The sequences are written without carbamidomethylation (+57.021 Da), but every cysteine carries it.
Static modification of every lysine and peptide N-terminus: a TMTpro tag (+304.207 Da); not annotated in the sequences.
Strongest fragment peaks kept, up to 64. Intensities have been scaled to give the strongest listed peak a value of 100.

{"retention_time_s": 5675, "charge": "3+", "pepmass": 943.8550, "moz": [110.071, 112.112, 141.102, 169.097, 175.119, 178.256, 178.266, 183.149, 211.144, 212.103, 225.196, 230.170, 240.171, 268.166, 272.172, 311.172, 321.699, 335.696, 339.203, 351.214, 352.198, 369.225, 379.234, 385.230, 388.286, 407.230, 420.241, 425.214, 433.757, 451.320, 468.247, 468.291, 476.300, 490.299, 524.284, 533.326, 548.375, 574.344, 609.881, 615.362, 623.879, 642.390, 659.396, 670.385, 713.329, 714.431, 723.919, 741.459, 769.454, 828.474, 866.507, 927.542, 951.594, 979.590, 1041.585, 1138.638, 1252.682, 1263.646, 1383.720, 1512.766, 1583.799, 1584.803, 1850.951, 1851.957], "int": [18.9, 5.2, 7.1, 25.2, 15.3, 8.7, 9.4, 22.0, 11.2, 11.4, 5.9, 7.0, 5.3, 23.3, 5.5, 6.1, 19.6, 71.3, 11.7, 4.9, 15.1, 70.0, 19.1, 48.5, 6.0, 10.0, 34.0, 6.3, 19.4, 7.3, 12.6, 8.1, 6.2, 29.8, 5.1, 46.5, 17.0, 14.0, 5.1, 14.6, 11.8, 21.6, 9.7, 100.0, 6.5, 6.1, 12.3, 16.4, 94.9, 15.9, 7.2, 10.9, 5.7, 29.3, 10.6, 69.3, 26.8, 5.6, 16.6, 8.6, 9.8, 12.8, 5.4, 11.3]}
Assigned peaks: 175.119 y1 +R | 272.172 y2 +P | 369.225 y3 +P | 468.291 y4 +V | 615.362 y5 +F | 714.431 y6 +V | 828.474 y7 +N | 927.542 y8 +V | 1041.585 y9 +N | 1138.638 y10 +P | 1252.682 y11 +N | 1383.720 y12 +M | 1512.766 y13 +E | 1583.799 y14 +A | 1850.951 y17 +PAV | 420.241 b1 +D | 533.326 b2 +L | 670.385 b3 +H | 335.696 b3 2+ | 769.454 b4 +V | 385.230 b4 2+ | 866.507 b5 +P | 433.757 b5 2+ | 979.590 b6 +I | 490.299 b6 2+ | 574.344 b8 2+ +PA | 623.879 b9 2+ +V | 659.396 b10 2+ +A | 723.919 b11 2+ +E | 351.214 y3-H2O | 352.198 y3-NH3 | 642.390 a3 | 741.459 a4 | 951.594 a6 | 141.102 internal PA-CO | 169.097 internal PA | 183.149 internal PI-CO | 211.144 internal PI | 212.103 internal NP | 268.166 internal PAV | 311.172 internal PNV | 339.203 internal PAVA | 379.234 internal PIPA | 425.214 internal NPNV | 468.247 internal PAVAE | 524.284 internal PNVNV | 110.071 Imm-H | 1584.803 y14 M+1 | 1851.957 y17 M+1
Peptide: DLHVPIPAVAEMNPNVNVFVPPR - 99%
Modifications: only the fixed ones
Formula: C123[13C]7H206N32[15N]2O34S
Calculated monoisotopic mass: 2828.5332 Da
Mass error: +3.5 ppm
Matched intensity: 90%
Cleavages seen: 21 of 22
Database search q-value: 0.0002
From protein: Immunoglobulin heavy constant mu (Ighm, P01872)
Location: 98-120

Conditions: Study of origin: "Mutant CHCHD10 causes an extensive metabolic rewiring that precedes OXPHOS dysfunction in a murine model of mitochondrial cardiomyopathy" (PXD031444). Source organism: Mus musculus. The sample: material: heart. The peptides result from digestion with trypsin. Spectra were recorded on Orbitrap Fusion Lumos using HCD fragmentation.